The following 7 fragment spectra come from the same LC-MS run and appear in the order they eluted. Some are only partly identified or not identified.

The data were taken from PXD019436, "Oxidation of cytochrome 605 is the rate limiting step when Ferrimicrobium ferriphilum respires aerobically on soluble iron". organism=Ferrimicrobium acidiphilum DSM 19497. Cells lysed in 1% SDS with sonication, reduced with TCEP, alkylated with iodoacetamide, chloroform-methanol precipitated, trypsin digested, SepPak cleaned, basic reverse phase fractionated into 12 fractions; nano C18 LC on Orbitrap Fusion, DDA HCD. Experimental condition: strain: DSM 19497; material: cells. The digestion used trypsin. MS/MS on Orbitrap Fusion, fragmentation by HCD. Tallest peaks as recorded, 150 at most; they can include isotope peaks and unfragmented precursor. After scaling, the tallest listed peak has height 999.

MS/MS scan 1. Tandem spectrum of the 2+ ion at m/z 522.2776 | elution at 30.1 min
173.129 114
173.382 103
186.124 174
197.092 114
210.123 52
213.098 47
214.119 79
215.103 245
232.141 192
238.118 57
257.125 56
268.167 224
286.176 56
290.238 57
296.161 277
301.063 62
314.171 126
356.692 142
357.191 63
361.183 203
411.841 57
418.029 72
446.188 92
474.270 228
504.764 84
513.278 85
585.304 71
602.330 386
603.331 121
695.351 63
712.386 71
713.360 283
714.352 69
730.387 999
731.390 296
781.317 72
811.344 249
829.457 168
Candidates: no confident match
Precursor neutral mass: 1042.541 Da

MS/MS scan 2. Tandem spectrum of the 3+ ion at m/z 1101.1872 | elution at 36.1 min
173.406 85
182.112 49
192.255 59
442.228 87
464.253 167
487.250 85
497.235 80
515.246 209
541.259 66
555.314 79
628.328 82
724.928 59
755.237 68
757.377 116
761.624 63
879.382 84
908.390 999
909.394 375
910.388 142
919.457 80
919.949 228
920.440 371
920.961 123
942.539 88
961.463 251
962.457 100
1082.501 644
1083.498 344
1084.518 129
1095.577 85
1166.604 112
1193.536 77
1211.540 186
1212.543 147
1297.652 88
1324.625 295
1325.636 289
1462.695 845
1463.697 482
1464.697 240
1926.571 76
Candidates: unassigned
Precursor neutral mass: 3300.540 Da

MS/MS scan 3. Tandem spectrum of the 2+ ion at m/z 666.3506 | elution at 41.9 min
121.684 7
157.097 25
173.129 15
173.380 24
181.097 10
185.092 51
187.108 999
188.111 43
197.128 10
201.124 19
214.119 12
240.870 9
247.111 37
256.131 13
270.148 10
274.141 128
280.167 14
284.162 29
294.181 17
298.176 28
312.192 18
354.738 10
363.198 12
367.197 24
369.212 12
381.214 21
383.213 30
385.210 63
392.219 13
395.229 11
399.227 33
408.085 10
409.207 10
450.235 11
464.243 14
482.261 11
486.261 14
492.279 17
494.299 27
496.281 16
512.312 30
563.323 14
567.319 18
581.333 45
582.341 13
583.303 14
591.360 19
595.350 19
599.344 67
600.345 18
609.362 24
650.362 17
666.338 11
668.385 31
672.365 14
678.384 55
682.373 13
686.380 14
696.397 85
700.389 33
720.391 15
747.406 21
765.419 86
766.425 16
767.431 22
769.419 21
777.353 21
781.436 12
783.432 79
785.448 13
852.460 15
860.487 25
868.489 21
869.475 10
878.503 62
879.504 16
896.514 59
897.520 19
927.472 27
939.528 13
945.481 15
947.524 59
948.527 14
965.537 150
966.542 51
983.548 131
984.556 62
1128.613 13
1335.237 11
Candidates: no peptide assigned
Precursor neutral mass: 1330.687 Da

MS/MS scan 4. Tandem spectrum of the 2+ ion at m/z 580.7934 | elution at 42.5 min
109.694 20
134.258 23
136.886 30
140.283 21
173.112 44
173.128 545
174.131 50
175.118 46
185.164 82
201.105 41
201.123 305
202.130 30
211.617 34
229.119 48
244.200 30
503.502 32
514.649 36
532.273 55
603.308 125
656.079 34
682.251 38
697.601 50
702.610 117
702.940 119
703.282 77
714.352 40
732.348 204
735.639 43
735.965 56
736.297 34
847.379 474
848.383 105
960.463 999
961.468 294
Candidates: no confident match
Precursor neutral mass: 1159.572 Da

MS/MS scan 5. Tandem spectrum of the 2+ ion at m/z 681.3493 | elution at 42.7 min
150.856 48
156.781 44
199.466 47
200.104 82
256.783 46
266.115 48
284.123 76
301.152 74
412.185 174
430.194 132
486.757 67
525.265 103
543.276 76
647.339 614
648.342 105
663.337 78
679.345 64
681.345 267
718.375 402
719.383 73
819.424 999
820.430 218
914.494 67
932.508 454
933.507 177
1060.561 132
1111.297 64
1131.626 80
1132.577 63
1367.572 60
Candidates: unknown
Precursor neutral mass: 1360.684 Da

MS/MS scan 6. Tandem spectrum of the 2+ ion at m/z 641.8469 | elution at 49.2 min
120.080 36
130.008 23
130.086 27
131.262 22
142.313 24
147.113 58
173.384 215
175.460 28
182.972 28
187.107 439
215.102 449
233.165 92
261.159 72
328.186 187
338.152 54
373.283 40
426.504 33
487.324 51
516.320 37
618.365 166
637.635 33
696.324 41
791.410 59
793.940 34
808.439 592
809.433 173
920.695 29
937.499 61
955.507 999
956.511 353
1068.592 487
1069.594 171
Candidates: no peptide assigned
Precursor neutral mass: 1281.679 Da

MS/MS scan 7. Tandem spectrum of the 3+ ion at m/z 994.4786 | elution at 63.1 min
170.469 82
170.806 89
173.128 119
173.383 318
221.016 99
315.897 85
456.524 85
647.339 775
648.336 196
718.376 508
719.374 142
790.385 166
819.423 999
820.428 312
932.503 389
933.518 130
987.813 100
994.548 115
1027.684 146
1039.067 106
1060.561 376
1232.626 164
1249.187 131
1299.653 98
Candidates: no confident match
Precursor neutral mass: 2980.414 Da